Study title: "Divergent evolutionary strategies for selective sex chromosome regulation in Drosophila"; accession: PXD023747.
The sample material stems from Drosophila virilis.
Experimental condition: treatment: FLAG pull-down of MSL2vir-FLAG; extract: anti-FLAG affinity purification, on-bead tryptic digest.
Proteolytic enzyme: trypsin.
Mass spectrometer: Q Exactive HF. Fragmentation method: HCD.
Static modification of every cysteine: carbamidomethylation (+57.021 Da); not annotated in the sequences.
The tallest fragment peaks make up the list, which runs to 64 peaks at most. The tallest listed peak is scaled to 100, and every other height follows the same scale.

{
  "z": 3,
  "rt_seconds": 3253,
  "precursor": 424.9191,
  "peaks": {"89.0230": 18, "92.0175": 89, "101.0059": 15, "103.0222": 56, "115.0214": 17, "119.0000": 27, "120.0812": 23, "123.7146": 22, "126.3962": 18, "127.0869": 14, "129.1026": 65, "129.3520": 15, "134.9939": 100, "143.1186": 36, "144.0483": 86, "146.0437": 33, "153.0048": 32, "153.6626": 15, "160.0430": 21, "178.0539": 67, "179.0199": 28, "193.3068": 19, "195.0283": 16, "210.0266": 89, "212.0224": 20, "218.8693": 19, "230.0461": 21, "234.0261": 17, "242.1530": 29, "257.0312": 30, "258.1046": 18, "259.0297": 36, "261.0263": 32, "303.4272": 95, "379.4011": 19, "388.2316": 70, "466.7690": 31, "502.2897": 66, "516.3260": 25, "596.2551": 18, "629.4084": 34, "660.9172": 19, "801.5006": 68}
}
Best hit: VGIAMTAIKGVGR
Probability correct: 0.99
Lower-ranked matches: none
Molecular formula: C55H101N17O15S
Error: -2.3 ppm
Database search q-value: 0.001
Protein's organism: Drosophila virilis
Neutral mass: 1271.735 Da
Order not shown by the fragments: V1-I3, T6-A7, G10-R13
What each peak is:
388.2316 y4
516.3260 y5
629.4084 y6
801.5006 y8
466.7690 y9++
502.2897 y10++
129.1026 a2